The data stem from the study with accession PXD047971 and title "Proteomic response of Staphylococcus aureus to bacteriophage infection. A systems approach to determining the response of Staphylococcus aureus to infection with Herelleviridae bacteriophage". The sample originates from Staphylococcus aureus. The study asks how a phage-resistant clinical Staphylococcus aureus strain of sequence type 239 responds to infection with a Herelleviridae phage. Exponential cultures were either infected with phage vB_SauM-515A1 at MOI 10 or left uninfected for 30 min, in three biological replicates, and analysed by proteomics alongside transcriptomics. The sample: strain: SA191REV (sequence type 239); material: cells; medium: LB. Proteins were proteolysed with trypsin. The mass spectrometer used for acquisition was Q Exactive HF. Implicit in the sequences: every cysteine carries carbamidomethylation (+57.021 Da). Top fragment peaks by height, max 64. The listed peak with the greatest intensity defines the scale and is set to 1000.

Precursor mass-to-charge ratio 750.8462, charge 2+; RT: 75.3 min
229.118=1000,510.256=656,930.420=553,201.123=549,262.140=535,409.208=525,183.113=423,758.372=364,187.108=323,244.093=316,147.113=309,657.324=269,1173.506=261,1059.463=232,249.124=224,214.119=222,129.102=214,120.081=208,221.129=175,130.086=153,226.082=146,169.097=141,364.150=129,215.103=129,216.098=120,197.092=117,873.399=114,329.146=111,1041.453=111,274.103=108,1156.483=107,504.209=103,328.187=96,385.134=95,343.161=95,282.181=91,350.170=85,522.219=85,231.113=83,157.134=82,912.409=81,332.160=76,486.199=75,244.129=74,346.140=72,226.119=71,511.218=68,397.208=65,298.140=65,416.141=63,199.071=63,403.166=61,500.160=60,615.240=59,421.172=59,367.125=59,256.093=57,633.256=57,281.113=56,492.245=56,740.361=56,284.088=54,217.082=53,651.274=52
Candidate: LDVNEGDTFTFDK
Confidence in the match: 99%
Formula: C66H97N15O25
Calculated monoisotopic mass: 1499.6780 Da
Precursor error: -0.1 ppm
Share of listed intensity explained: 83%
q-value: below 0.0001
From protein: Large ribosomal subunit protein bL21 (rplU, Q93EP0)
Observed mass: 1499.678 Da
Order not fixed by the main ion series: L1-D2
Explained peaks: 120.081 Imm-F, 129.102 y1-H2O, 130.086 y1-NH3, 147.113 y1, 187.108 int DV-CO, 199.071 int DT-H2O, 201.123 a2, 214.119 int VN, 215.103 int DV, 216.098 int NE-CO, 217.082 int DT, 221.129 int TF-CO, 226.082 int NE-H2O, 229.118 b2, 231.113 int TF-H2O, 244.093 int NE, 244.129 y2-H2O, 249.124 int TF, 256.093 int GDT-H2O, 262.140 y2, 274.103 int GDT, 328.187 b3, 329.146 int DVN, 332.160 int TFT-H2O, 343.161 int VNE, 346.140 int DTF-H2O, 350.170 int TFT, 364.150 int DTF, 409.208 y3, 416.141 int NEGD, 421.172 int GDTF, 492.245 y4-H2O, 510.256 y4, 511.218 int FTFD, 657.324 y5, 740.361 y6-H2O, 758.372 y6, 873.399 y7, 912.409 y8-H2O, 930.420 y8, 1041.453 y9-H2O, 1059.463 y9, 1156.483 y10-NH3, 1173.506 y10